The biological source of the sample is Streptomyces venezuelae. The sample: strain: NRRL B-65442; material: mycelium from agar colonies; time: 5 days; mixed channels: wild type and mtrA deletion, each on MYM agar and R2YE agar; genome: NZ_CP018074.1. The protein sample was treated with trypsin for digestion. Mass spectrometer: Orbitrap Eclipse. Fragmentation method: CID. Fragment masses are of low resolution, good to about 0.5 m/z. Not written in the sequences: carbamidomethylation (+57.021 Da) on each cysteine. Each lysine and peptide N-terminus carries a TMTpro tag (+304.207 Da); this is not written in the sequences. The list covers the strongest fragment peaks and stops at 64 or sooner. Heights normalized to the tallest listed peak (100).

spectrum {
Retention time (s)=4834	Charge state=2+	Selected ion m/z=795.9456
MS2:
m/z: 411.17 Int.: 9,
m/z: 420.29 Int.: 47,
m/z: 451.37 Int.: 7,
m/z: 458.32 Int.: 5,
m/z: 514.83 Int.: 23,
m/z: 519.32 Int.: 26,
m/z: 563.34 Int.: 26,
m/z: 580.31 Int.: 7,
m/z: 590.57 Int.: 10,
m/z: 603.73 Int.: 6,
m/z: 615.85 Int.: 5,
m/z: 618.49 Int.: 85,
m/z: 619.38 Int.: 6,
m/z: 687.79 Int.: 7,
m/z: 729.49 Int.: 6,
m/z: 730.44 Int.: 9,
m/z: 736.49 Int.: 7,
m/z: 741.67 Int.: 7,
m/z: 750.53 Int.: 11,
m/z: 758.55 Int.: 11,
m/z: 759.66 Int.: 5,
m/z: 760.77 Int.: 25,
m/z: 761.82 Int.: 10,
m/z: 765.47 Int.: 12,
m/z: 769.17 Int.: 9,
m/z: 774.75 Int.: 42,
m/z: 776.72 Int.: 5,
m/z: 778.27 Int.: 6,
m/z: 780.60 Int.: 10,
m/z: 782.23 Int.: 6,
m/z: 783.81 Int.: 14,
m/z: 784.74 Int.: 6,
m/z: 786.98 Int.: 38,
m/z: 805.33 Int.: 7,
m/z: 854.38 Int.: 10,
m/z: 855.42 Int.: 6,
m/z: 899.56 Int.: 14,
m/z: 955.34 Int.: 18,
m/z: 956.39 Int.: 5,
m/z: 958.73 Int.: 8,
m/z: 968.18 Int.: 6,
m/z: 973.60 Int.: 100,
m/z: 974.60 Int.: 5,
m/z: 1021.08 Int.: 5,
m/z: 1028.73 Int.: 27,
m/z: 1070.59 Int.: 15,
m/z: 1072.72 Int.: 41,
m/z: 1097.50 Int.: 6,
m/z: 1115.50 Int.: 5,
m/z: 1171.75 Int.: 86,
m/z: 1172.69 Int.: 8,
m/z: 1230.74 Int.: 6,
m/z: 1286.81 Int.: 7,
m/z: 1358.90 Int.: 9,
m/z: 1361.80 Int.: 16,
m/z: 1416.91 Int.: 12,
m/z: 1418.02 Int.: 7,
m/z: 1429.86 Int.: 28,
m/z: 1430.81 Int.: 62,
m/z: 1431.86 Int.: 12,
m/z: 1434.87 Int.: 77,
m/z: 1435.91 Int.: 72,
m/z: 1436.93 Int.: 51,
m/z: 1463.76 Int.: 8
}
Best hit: DVVPAIEMAVSR (confidence 0.99)
Mods: only the fixed ones | Precursor mass error: -0.3 ppm | Intensity explained: 44% | Cleavages seen: 7 of 11 | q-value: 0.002 | Termini: one end was not made by the enzyme | Residues whose order the peaks leave open: P4-I6, M8-A9, V10-S11
Assignments: 420.29 = b1, 519.32 = b2, 563.34 = y5, 590.57 = a3, 618.49 = b3, 619.38 = b3 13C, 758.55 = a5, 786.98 = precursor-H2O++, 899.56 = b6, 973.60 = y9, 974.60 = y9 13C, 1028.73 = b7, 1072.72 = y10, 1171.75 = y11, 1172.69 = y11 13C, 1230.74 = b9, 1416.91 = b11, 1418.02 = b11 13C